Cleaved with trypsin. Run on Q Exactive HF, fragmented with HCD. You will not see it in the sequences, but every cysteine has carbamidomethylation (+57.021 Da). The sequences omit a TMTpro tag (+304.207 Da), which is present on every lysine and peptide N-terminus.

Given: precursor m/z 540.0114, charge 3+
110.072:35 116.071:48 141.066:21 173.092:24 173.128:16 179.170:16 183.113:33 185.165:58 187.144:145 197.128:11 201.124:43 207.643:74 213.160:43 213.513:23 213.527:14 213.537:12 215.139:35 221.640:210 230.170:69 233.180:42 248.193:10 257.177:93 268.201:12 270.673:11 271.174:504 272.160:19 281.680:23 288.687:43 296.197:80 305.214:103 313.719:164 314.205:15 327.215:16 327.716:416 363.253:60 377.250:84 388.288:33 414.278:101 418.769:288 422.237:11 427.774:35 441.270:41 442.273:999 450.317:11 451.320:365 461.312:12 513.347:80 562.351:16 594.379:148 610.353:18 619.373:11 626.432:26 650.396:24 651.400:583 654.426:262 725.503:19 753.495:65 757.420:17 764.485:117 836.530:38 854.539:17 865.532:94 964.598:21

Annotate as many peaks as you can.
110.07 [immonium H]; 173.13 [int. VT-CO]; 183.11 [int. VT-H2O]; 185.17 [int. VL-CO]; 187.14 [int. TL-CO]; 197.13 [int. TL-H2O]; 201.12 [int. VT]; 213.16 [int. VL]; 215.14 [int. TL]; 221.64 [b1^2]; 271.17 [b2^2]; 272.16 [int. TLG]; 288.69 [y2-H2O^2]; 296.20 [int. LVT-H2O]; 305.21 [cleaved tag]; 314.21 [int. LVT]; 327.72 [b3^2]; 377.25 [b4^2]; 414.28 [a1]; 418.77 [b5-H2O^2]; 427.77 [b5^2]; 442.27 [b1]; 451.32 [y1]; 513.35 [a2]; 594.38 [y2]; 626.43 [a3]; 651.40 [y3]; 654.43 [b3]; 725.50 [a4]; 753.50 [b4]; 764.49 [y4]; 836.53 [b5-H2O]; 854.54 [b5]; 865.53 [y5]; 964.60 [y6]

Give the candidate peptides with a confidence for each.
HVLVTLGE(+14.02)K
How sure: 0.90

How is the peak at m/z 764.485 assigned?
m/z 764.485 is due to y4, that is, the last 4 residues (LGEK), charge 1+.

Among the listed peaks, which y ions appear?
y1, y2, y3, y4, y5 and y6.

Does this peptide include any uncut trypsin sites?
None present.